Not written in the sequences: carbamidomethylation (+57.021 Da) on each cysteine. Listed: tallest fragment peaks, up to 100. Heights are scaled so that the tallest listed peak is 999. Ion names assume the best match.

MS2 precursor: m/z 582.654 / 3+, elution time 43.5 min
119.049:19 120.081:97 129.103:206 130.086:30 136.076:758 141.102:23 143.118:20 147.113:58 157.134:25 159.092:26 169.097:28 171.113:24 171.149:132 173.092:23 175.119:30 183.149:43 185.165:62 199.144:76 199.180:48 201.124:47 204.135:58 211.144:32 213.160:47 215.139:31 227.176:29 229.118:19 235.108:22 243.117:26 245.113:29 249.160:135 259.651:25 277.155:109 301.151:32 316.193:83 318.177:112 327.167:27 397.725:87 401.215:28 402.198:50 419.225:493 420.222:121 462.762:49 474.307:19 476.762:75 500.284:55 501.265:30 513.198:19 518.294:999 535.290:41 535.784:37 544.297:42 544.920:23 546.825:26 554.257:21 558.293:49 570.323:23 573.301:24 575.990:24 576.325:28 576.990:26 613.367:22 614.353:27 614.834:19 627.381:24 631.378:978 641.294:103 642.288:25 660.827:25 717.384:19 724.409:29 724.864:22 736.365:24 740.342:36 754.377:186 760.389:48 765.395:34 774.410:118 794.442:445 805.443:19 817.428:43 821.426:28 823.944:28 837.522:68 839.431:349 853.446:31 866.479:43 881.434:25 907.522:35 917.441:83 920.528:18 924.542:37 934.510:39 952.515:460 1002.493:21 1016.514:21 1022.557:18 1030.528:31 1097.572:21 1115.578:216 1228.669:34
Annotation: 147.113: y1 | 204.135: y2 | 318.177: y3 | 419.225: y4 | 518.294: y5 | 259.651: y5++ | 631.378: y6 | 316.193: y6++ | 794.442: y7 | 397.725: y7++ | 907.522: y8 | 1022.557: y9 | 774.410: y13++ | 823.944: y14++ | 199.144: b2 | 474.307: b4 | 724.409: b6 | 839.431: b7 | 420.222: b7++ | 952.515: b8 | 476.762: b8++ | 1115.578: b9 | 558.293: b9++ | 1228.669: b10 | 614.834: b10++ | 129.103: y1-H2O | 130.086: y1-NH3 | 301.151: y3-NH3 | 401.215: y4-H2O | 402.198: y4-NH3 | 500.284: y5-H2O | 501.265: y5-NH3 | 613.367: y6-H2O | 614.353: y6-NH3 | 821.426: b7-H2O | 934.510: b8-H2O | 1097.572: b9-H2O | 171.149: a2 | 185.165: int LV-CO | 201.124: int VT | 213.160: int LV | 229.118: int DL | 235.108: int FS | 249.160: int LY-CO | 277.155: int LY | 513.198: int FSYD | 120.081: immonium F | 136.076: immonium Y
Peptide call: VVKFSYDLYLVTNGK
Confidence: very strong
Next best: nothing close
Modifications: none; Theoretical neutral mass: 1744.9400 Da; Backbone bonds with an ion: 12 of 14; Observed mass: 1744.940 Da

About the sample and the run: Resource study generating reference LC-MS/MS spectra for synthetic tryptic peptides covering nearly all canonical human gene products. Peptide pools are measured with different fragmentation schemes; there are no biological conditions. Sample details: run type: standard. Method used for fragmentation: HCD. These are synthetic peptides, not a digest.